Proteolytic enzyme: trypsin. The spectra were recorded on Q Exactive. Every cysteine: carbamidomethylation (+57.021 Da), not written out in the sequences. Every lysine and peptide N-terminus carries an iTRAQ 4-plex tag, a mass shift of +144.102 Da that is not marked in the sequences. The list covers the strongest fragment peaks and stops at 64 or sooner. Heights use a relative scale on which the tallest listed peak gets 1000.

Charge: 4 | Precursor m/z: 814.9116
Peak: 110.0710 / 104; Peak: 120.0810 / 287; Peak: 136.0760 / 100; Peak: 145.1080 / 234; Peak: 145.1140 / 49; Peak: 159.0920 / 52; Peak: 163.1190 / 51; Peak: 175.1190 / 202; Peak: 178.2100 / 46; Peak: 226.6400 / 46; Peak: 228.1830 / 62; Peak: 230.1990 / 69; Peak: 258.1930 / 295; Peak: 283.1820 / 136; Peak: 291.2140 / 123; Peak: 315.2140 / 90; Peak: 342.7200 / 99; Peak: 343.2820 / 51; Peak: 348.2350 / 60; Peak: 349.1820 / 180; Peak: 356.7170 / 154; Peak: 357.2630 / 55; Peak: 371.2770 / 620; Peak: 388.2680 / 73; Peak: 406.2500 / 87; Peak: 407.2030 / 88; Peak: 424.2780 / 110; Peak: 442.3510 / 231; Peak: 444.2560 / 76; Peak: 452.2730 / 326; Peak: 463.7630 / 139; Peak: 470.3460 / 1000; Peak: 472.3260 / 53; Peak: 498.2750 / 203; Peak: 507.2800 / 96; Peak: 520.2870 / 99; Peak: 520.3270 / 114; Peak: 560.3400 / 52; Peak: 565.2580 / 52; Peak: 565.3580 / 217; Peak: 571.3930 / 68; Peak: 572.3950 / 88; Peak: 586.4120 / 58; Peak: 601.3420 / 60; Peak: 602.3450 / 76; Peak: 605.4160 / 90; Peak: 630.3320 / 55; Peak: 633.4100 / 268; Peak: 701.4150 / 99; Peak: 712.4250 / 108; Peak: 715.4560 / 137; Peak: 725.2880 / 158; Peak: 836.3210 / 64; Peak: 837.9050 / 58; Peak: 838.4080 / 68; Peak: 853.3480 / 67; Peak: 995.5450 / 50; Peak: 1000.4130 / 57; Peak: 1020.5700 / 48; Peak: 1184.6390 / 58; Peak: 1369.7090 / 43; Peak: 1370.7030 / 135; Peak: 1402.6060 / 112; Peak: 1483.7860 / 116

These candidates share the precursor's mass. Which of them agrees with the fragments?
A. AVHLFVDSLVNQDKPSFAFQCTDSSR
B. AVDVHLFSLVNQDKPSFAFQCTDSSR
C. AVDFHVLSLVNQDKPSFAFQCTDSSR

A fits best.

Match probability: 99%
Interpreted peaks:
| m/z | ion |
|---|---|
| 175.12 | y1 |
| 349.18 | y3 |
| 565.26 | y5 |
| 725.29 | y6 |
| 853.35 | y7 |
| 1000.41 | y8 |
| 1402.61 | y12 |
| 837.91 | y13^2+ |
| 315.21 | b2 |
| 452.27 | b3 |
| 226.64 | b3^2+ |
| 565.36 | b4 |
| 283.18 | b4^2+ |
| 712.43 | b5 |
| 356.72 | b5^2+ |
| 406.25 | b6^2+ |
| 463.76 | b7^2+ |
| 507.28 | b8^2+ |
| 836.32 | y7-NH3 |
| 995.55 | b8-H2O |
| 498.28 | b8-H2O^2+ |
| 424.28 | a3 |
| 630.33 | internal-NQDK |
| 110.07 | Imm-H |
| 120.08 | Imm-F |
| 145.11 | tag ion |
| 838.41 | y13^2+ isotope |